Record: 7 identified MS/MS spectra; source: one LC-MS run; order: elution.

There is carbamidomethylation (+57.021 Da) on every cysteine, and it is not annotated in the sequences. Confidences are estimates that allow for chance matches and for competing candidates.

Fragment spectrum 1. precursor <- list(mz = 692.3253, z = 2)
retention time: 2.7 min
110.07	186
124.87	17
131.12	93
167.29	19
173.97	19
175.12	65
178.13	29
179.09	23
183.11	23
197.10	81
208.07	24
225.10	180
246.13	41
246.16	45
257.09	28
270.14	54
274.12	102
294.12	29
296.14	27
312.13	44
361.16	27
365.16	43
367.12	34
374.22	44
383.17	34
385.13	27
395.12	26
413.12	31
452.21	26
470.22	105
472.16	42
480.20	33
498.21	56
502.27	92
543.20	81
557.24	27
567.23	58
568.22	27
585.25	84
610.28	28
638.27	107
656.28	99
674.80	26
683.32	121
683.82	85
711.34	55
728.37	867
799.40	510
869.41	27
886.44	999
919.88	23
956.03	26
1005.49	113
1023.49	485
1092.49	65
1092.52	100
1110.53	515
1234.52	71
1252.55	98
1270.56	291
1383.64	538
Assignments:
y1 +R	175.12
y2 +A	246.16
y3 +Q	374.22
y4 +Q	502.27
y6 +PE	728.37
y7 +A	799.40
y8 +S	886.44
y9 +H	1023.49
y10 +S	1110.53
y11 +C	1270.56
b2 +IC	274.12
b3 +S	361.16
b4 +H	498.21
b5 +S	585.25
b6 +A	656.28
y6-NH3	711.34
y8-NH3	869.41
y9-H2O	1005.49
y10-H2O	1092.52
y11-H2O	1252.55
b4-H2O	480.20
b5-H2O	567.23
b6-H2O	638.27
a2	246.13
a4	470.22
a5	557.24
precursor-H2O^2	683.32
precursor-NH3^2	683.82
precursor	1383.64
internal SH-CO	197.10
internal SH	225.10
internal SHS-H2O	294.12
internal HSA	296.14
internal SHS	312.13
internal CSH-H2O	367.12
internal SHSA	383.17
internal CSH	385.13
internal CSHS	472.16
immonium H	110.07
Putative peptide: ICSHSAPEQQAR
Probability: 0.99
Chemical formula: C55H90N20O20S
Order not shown by the fragments: P7-E8

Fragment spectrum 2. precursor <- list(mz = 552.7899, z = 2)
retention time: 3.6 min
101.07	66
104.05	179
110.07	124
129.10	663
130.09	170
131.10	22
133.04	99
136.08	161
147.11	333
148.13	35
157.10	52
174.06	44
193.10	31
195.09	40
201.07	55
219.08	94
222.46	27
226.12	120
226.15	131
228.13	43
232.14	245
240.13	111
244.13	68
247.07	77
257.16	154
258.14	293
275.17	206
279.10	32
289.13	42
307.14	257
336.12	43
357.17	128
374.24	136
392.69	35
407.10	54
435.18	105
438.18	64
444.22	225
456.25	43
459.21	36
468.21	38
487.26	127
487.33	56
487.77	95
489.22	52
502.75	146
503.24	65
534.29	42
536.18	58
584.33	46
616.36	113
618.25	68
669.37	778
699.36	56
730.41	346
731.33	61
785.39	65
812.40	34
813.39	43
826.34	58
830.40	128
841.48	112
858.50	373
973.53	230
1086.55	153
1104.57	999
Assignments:
y1 +K	147.11
y2 +Q	275.17
y3 +V	374.24
y5 +EL	616.36
y6 +N	730.41
y7 +K	858.50
y8 +D	973.53
b2 +MD	247.07
b7	830.40
y1-H2O	129.10
y1-NH3	130.09
y2-H2O	257.16
y2-NH3	258.14
y7-NH3	841.48
b7-H2O	812.40
a2	219.08
precursor	1104.57
internal NEL	357.17
internal NELV	456.25
immonium Q	101.07
immonium M	104.05
Putative peptide: MDKNELVQK
Probability: 0.99
Chemical formula: C46H81N13O16S
Order not shown by the fragments: E5-L6

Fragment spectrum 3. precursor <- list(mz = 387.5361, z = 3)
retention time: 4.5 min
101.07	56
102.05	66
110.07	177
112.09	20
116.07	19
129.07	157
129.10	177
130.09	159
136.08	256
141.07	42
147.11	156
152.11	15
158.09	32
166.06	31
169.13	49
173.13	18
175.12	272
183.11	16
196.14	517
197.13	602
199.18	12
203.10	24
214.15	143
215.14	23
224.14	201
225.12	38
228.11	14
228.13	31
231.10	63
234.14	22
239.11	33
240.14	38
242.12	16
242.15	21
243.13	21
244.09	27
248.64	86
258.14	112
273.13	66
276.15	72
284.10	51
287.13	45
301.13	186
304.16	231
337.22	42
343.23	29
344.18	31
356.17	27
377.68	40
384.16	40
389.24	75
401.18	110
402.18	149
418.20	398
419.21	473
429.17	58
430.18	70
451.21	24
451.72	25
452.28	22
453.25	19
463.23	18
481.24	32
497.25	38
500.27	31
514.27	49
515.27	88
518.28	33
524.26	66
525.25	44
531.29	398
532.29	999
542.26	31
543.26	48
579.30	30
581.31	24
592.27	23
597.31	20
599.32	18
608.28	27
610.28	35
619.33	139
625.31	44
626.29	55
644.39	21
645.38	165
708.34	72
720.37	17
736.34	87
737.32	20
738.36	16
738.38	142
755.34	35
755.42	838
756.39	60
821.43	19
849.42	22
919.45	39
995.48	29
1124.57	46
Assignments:
y1 +K	147.11
y2 +E	276.15
y3 +L	389.24
y4 +E	518.28
y5 +T	619.33
y6 +H	756.39
y7 +Y	919.45
b2 +QI	242.15
y1-H2O	129.10
y1-NH3	130.09
y2-H2O	258.14
y4-H2O	500.27
y6-H2O	738.38
b2-H2O	224.14
b2-NH3	225.12
b4-H2O	524.26
b4-NH3	525.25
b5-H2O	625.31
b5-NH3	626.29
b6-NH3	755.34
b6-H2O^2	377.68
a1	101.07
a2	214.15
internal TEL	344.18
internal YHT-H2O	384.16
internal YHT	402.18
internal HTEL	481.24
immonium E	102.05
immonium H	110.07
immonium Y	136.08
Putative peptide: QIYHTELEK
Probability: 0.99
Chemical formula: C52H81N13O17
Order not shown by the fragments: Q1-I2

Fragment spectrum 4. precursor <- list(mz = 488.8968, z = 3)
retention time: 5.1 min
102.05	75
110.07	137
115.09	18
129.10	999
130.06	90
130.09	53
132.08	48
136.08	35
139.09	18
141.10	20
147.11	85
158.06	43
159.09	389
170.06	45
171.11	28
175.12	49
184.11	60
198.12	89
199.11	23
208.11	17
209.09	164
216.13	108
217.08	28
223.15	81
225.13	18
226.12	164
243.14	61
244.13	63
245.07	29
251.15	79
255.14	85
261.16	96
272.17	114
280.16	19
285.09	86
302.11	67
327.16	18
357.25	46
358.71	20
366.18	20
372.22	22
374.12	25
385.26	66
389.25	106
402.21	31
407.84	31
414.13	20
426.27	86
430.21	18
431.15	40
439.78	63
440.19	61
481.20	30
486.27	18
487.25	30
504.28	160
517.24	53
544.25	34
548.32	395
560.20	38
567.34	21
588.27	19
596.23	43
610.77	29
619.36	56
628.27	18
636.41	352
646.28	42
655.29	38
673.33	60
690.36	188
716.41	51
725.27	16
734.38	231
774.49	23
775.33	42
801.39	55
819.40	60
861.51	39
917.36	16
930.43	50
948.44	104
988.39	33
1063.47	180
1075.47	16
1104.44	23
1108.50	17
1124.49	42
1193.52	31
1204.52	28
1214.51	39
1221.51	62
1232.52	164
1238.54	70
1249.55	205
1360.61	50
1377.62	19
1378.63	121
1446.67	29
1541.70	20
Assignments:
y1 +K	147.11
y2 +N	261.16
y3 +K	389.25
y4 +D	504.28
y5 +W	690.36
y6 +E	819.40
y7 +E	948.44
y8 +D	1063.47
y9 +W	1249.55
b2 +SK	216.13
b3 +W	402.21
b4 +D	517.24
b5 +E	646.28
b6 +E	775.33
b7^2 +W	481.20
b9 +DK	1204.52
y1-H2O	129.10
y1-NH3	130.09
y2-H2O	243.14
y2-NH3	244.13
y3-NH3	372.22
y4-H2O	486.27
y4-NH3	487.25
y5-NH3	673.33
y6-H2O	801.39
y7-H2O	930.43
y9-NH3	1232.52
y10-NH3	1360.61
b2-H2O	198.12
b2-NH3	199.11
b5-H2O	628.27
internal DEE	374.12
internal KWD	430.21
internal WDE	431.15
internal WDKN	544.25
internal WDEE	560.20
immonium E	102.05
immonium W	159.09
Putative peptide: SKWDEEWDKNK
Probability: 0.99
Chemical formula: C65H93N17O22
Order not shown by the fragments: S1-K2
Likely co-fragmented peptide: HLDDDEDRKNPAYIPR/4 at m/z 489.24, with y1 175.12, b2 251.15, y2 272.17, b3 366.18, y3 385.26, y4 548.32, b5 596.23, y5 619.36, y6 716.41, b6 725.27, b9 1124.49, b10 1238.54

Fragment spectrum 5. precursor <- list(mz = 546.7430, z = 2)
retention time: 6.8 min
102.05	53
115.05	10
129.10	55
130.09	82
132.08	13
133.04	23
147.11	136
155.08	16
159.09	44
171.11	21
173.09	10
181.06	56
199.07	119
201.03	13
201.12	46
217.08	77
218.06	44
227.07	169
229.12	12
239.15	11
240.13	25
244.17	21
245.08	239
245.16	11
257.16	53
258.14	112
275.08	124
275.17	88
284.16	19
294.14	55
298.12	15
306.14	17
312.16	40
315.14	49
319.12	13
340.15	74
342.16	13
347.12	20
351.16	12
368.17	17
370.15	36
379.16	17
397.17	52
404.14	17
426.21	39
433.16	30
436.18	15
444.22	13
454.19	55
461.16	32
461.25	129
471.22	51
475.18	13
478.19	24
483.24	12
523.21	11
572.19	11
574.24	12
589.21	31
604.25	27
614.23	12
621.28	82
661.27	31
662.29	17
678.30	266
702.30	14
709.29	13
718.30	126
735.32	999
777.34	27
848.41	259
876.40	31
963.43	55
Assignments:
y1 +K	147.11
y2 +Q	275.17
y3 +W	461.25
y4 +C	621.28
y5 +G	678.30
y6 +G	735.32
y6^2	368.17
y7 +L	848.41
y8 +D	963.43
b2 +ED	245.08
y1-H2O	129.10
y1-NH3	130.09
y2-H2O	257.16
y2-NH3	258.14
y3-NH3	444.22
y4-NH3	604.25
y5-NH3	661.27
y6-NH3	718.30
b2-H2O	227.07
b3-H2O	340.15
b4-H2O	397.17
b5-H2O	454.19
b6-H2O	614.23
a1	102.05
a2	217.08
internal GG	115.05
internal LG	171.11
internal DL-CO	201.12
internal GC	218.06
internal DL	229.12
internal GGC	275.08
internal WQ	315.14
internal CW-CO	319.12
internal CW	347.12
internal GCW	404.14
internal GGCW	461.16
internal CWQ	475.18
immonium C(cam)	133.04
immonium W	159.09
Putative peptide: EDLGGCWQK
Probability: 0.99
Chemical formula: C46H69N13O16S
Order not shown by the fragments: none

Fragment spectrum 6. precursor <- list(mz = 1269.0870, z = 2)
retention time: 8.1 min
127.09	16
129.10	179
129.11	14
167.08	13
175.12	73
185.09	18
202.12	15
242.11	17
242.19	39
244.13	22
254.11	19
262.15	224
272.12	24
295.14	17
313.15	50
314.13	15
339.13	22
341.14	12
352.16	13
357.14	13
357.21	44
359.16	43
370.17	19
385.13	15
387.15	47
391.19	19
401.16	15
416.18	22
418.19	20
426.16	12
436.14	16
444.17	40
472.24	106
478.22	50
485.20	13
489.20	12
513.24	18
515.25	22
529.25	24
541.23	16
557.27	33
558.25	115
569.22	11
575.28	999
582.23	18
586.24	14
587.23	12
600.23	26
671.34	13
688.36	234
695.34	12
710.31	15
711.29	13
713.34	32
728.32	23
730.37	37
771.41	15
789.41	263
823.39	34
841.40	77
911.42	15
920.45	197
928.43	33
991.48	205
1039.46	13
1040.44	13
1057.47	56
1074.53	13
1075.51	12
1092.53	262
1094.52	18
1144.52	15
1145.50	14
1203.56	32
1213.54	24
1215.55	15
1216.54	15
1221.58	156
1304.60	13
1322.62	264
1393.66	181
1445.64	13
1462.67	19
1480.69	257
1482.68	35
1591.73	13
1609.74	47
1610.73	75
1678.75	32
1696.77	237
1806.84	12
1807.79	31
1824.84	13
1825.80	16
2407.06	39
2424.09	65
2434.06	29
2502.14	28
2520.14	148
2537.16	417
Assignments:
y1 +R	175.12
y2 +S	262.15
y3 +E	391.19
y4 +S	478.22
y5 +P	575.28
y6 +L	688.36
y7 +T	789.41
y8 +M	920.45
y9 +A	991.48
y10 +T	1092.53
y11 +E	1221.58
y12 +T	1322.62
y13 +A	1393.66
y14 +S	1480.69
y15 +E	1609.74
y16 +S	1696.77
y17 +Q	1824.84
y23	2424.09
b2 +IK	242.19
b3 +D	357.21
b4 +D	472.24
b5 +G	529.25
b7 +PS	713.34
b8 +Q	841.40
b9 +S	928.43
b10 +E	1057.47
b11 +S	1144.52
b12 +A	1215.55
b14 +TE	1445.64
y5-H2O	557.27
y5-NH3	558.25
y6-NH3	671.34
y10-H2O	1074.53
y10-NH3	1075.51
y11-H2O	1203.56
y12-H2O	1304.60
y14-H2O	1462.67
y15-H2O	1591.73
y16-H2O	1678.75
y17-NH3	1807.79
y23-NH3	2407.06
b7-H2O	695.34
b8-H2O	823.39
b10-H2O	1039.46
precursor	2537.16
internal PS-H2O	167.08
internal PS	185.09
internal GPS	242.11
internal KD	244.13
internal PSQ-H2O	295.14
internal PSQ	313.15
internal PSE	314.13
internal DGPS	357.14
internal KDD	359.16
internal GPSQ	370.17
internal DDGP	385.13
internal PSES	401.16
internal KDDG	416.18
immonium R	129.11
y15 iso1	1610.73
Putative peptide: IKDDGPSQSESATETAMTLPSESR
Probability: 0.99
Chemical formula: C102H169N29O44S
Order not shown by the fragments: P6-S7

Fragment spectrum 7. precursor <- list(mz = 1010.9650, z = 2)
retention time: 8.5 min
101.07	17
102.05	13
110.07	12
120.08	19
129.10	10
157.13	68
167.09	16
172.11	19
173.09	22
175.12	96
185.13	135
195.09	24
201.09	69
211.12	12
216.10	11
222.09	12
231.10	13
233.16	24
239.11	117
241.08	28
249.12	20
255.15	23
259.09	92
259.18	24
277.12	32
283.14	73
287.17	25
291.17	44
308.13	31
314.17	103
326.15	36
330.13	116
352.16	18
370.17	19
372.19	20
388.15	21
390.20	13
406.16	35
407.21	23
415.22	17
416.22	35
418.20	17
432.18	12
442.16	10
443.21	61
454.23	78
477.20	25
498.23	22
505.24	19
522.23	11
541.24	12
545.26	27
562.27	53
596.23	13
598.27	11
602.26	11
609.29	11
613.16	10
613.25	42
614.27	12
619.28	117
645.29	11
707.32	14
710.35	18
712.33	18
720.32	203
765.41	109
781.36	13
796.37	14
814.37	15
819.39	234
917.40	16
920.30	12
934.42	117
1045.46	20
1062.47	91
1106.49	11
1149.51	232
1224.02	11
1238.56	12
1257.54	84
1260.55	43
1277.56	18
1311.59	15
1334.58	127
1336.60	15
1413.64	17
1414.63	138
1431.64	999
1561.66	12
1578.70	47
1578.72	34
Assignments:
y1 +R	175.12
y3 +QD	418.20
y4 +S	505.24
y6 +GG	619.28
y7 +T	720.32
y8 +V	819.39
y9 +D	934.42
y10 +Q	1062.47
y11 +S	1149.51
y12 +Q	1277.56
y13 +G	1334.58
y14 +P	1431.64
y15 +F	1578.72
b2 +LA	185.13
b3 +E	314.17
b4 +E	443.21
y6-NH3	602.26
y9-NH3	917.40
y10-NH3	1045.46
y12-NH3	1260.55
y14-H2O	1413.64
y14-NH3	1414.63
y14-H2O^2	707.32
a2	157.13
internal AE-CO	173.09
internal AE	201.09
internal QS	216.10
internal EE-CO	231.10
internal EE-H2O	241.08
internal EF-CO	249.12
internal EE	259.09
internal EF	277.12
internal PGQ	283.14
internal AEE	330.13
internal PGQS	370.17
internal GSQD	388.15
internal EEF	406.16
internal AEEF	477.20
internal PGQSQ	498.23
immonium Q	101.07
immonium E	102.05
immonium F	120.08
Putative peptide: LAEEFPGQSQDVTGGSQDR
Probability: 0.99
Chemical formula: C83H129N25O34
Order not shown by the fragments: L1-A2, Q17-D18

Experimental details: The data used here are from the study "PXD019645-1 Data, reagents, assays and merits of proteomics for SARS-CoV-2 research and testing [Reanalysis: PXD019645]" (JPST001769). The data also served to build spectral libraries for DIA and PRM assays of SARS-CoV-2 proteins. Digested with trypsin. The spectra were recorded on Orbitrap Fusion Lumos.